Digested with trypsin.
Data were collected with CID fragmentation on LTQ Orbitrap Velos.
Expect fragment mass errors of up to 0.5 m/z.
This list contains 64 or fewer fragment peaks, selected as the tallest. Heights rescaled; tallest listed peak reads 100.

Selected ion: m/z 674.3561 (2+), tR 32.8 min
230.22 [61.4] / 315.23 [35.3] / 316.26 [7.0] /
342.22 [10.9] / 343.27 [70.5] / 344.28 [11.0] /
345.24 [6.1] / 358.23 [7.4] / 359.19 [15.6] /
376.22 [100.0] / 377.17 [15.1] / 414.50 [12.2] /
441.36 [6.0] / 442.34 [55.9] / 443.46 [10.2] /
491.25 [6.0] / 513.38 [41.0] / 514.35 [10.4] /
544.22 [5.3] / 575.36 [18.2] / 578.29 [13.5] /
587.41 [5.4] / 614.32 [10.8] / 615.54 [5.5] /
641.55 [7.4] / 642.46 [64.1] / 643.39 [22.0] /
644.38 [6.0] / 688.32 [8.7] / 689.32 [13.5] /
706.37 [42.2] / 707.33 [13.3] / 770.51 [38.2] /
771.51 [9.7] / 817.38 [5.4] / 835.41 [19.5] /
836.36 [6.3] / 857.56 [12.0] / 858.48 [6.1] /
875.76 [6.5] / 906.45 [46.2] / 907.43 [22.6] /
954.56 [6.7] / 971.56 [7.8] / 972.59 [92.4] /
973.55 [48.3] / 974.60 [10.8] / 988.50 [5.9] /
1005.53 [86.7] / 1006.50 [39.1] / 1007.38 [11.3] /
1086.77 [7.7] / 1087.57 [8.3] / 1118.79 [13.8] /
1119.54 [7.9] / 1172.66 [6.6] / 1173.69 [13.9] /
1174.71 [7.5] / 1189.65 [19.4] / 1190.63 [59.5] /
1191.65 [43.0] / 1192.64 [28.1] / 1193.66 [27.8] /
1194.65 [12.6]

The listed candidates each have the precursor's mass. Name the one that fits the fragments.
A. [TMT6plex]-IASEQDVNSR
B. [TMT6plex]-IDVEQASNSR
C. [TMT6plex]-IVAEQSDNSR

Option: C; peptide: [TMT6plex]-IVAEQSDNSR. A count of matched b and y ions gives 8 for A, 6 for B and 16 for C.

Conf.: almost certain
Ion assignments:
376.22 y3
491.25 y4
578.29 y5
706.37 y6
835.41 y7
906.45 y8
1005.53 y9
343.27 b1
442.34 b2
513.38 b3
642.46 b4
770.51 b5
857.56 b6
972.59 b7
1086.77 b8
1173.69 b9
358.23 y3-H2O
359.19 y3-NH3
688.32 y6-H2O
689.32 y6-NH3
817.38 y7-H2O
988.50 y9-NH3
954.56 b7-H2O
315.23 a1
414.50 a2
377.17 y3 M+1
443.46 b2 M+1
514.35 b3 M+1
643.39 b4 M+1
707.33 y6 M+1
771.51 b5 M+1
836.36 y7 M+1
858.48 b6 M+1
907.43 y8 M+1
973.55 b7 M+1
1006.50 y9 M+1
1174.71 b9 M+1